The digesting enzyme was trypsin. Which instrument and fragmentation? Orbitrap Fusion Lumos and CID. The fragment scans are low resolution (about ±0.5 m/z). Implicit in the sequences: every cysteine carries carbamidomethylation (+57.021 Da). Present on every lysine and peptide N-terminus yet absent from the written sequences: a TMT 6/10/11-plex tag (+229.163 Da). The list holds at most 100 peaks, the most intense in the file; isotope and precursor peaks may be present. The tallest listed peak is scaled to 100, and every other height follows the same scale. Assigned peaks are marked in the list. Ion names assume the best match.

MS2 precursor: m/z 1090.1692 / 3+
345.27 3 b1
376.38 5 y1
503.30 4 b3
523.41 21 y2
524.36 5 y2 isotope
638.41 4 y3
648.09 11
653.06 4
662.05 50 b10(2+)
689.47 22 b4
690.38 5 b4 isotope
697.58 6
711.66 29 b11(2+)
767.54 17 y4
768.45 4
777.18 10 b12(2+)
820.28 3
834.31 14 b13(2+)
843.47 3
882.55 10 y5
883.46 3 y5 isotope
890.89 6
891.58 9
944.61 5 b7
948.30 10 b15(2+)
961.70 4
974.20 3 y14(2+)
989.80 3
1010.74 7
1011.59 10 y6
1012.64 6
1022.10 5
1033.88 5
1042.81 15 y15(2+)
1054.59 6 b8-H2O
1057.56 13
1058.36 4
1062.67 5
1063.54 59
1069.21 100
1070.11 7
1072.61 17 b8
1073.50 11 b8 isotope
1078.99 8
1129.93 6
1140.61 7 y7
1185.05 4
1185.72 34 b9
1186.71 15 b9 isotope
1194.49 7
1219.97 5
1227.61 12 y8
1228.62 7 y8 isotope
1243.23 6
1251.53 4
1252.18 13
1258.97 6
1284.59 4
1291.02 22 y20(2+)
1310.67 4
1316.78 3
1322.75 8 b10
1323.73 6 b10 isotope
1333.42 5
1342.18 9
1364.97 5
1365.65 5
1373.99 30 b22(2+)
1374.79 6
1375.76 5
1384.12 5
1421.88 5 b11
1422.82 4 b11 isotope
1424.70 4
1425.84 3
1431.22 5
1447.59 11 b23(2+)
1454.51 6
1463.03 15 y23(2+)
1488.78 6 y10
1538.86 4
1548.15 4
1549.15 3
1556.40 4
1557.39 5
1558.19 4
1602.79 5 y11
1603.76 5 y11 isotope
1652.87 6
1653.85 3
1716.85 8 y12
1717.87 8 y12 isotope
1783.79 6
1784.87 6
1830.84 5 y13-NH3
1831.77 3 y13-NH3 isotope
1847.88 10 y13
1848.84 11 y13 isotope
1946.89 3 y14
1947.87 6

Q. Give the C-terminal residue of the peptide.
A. Lysine (K)

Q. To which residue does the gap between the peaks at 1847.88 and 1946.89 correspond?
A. Subtraction gives 99.01, which matches the residue mass of valine (V) (99.07).

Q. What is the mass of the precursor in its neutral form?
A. 3267.486 Da [(m/z − 1.00728) × 3].

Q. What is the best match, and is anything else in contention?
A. {"DGTWPSAQLHVMNNNM(ox)SEEDEDFK": "99%"}

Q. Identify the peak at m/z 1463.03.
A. m/z 1463.03 = y23(2+); the last 23 residues (GTWPSAQLHVMNNNMSEEDEDFK), charge 2+.